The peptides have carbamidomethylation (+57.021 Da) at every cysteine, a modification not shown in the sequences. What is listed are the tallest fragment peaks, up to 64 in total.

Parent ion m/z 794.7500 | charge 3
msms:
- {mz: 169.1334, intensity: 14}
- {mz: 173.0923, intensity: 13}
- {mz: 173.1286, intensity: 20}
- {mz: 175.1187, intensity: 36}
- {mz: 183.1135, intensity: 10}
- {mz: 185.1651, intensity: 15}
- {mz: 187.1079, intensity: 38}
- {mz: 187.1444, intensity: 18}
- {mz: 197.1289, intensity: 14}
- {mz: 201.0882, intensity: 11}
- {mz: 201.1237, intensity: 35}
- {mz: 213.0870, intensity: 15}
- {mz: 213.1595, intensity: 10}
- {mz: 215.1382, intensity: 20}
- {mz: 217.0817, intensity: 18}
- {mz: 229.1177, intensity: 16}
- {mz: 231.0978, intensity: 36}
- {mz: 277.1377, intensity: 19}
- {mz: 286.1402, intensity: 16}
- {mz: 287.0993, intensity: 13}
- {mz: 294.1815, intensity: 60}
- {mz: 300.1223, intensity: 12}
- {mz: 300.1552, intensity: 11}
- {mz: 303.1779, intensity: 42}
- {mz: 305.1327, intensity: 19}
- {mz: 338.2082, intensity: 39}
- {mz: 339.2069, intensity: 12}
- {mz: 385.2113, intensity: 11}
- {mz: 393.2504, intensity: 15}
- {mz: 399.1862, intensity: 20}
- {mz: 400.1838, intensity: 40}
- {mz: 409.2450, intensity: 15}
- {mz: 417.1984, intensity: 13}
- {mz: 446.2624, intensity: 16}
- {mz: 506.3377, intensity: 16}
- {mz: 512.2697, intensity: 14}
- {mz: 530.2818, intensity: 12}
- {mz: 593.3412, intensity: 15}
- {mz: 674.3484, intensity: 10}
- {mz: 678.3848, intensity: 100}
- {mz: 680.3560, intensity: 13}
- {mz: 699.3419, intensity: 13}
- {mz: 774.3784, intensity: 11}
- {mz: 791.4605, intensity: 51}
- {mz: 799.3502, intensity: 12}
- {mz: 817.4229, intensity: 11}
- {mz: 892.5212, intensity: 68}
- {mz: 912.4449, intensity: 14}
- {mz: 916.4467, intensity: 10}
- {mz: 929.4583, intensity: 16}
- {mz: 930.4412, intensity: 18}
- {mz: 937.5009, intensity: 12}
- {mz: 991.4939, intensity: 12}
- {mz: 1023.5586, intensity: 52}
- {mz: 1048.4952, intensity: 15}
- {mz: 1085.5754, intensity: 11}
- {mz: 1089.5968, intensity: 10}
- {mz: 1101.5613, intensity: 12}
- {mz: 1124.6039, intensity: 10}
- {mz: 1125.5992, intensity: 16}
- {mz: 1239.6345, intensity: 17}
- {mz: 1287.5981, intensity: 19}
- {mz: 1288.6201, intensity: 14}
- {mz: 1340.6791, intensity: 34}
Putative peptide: SVTELNGDIITN[Deamidated]TMTLGDIVFK - low, 45% / SVTELNGDIITNTMTLGDIVFK at M+1 - low, 40%
Deamidation and a 13C precursor both add about 1 Da.
Explained peaks for the first candidate: 173.1286 (internal-VT-28) | 183.1135 (internal-VT-18) | 185.1651 (internal-IV-28) | 187.1079 (b2) | 187.1444 (internal-IT-28) | 197.1289 (y3(2+)) | 201.1237 (internal-VT) | 213.0870 (internal-TE-18) | 213.1595 (internal-IV) | 215.1382 (internal-IT) | 217.0817 (internal-TN[Deamidated]) | 229.1177 (internal-DI) | 231.0978 (internal-TE) | 286.1402 (internal-GDI) | 287.0993 (internal-NGD) | 294.1815 (y2) | 385.2113 (internal-GDIV) | 393.2504 (y3) | 399.1862 (b4-18) | 400.1838 (internal-LNGD) | 417.1984 (b4) | 506.3377 (y4) | 512.2697 (b5-18) | 530.2818 (b5) | 678.3848 (y6) | 791.4605 (y7) | 799.3502 (b8-17) | 892.5212 (y8) | 929.4583 (b9) | 1023.5586 (y9) | 1124.6039 (y10) | 1239.6345 (y11) | 1340.6791 (y12)

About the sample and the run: Sample species: Homo sapiens. Conditions of this sample: material: colon mucosa biopsy (sigmoid); clinical group: ulcerative colitis (non-inflamed tissue); method: nanoLC C18, Q Exactive Plus, positive DDA, label-free. Digestion enzyme: trypsin. Fragmentation | HCD.